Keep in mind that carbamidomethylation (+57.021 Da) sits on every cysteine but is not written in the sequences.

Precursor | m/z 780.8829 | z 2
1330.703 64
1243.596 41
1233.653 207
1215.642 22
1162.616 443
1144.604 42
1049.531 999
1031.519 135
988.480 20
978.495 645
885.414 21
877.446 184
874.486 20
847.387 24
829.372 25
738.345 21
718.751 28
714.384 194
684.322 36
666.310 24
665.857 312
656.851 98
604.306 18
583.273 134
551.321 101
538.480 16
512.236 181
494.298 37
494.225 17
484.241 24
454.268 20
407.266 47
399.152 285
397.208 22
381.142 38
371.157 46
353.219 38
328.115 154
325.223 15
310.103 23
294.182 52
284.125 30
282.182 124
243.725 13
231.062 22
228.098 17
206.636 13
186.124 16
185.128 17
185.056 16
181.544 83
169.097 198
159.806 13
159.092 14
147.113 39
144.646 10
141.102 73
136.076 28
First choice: DDPALATYYGSLFK (prob. 0.99)
Mods: none
Chemical formula: C73H105N15O23
Calculated monoisotopic mass: 1559.7508 Da
Precursor mass error: +0.3 ppm
Share of listed intensity explained: 93%
Backbone bonds with an ion: 12 of 13
Neutral mass: 1559.751 Da
Stretches of unproven order: none
Peak identities: y1 = 147.113, y2 = 294.182, y3 = 407.266, y4 = 494.298, y5 = 551.321, y6 = 714.384, y7 = 877.446, y8 = 978.495, y9 = 1049.531, y10 = 1162.616, y11 = 1233.653, y12 = 1330.703, y12^2+ = 665.857, b2 = 231.062, b3 = 328.115, b4 = 399.152, b5 = 512.236, b6 = 583.273, b7 = 684.322, b8 = 847.387, y9-H2O = 1031.519, y10-H2O = 1144.604, y11-H2O = 1215.642, y12-H2O^2+ = 656.851, b3-H2O = 310.103, b4-H2O = 381.142, b5-H2O = 494.225, b7-H2O = 666.310, b8-H2O = 829.372, a4 = 371.157, a5 = 484.241, int PA-CO = 141.102, int PA = 169.097, int AL = 185.128, int PAL = 282.182, int DPA = 284.125, int PALA = 353.219, int DPAL = 397.208, int PALAT = 454.268, imm Y = 136.076

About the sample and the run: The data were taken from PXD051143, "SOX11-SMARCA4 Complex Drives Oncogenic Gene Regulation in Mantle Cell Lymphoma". The sample comes from Homo sapiens. The sample: strain: JVM2; material: nuclear protein extract; genotype: BioID2 only (control); treatment: doxycycline 0.1 ug/mL and biotin 50 uM; time: 24 h; extract: streptavidin pull-down of biotinylated proteins. The protease here was trypsin. Instrument = Orbitrap Fusion Lumos; fragmentation = HCD.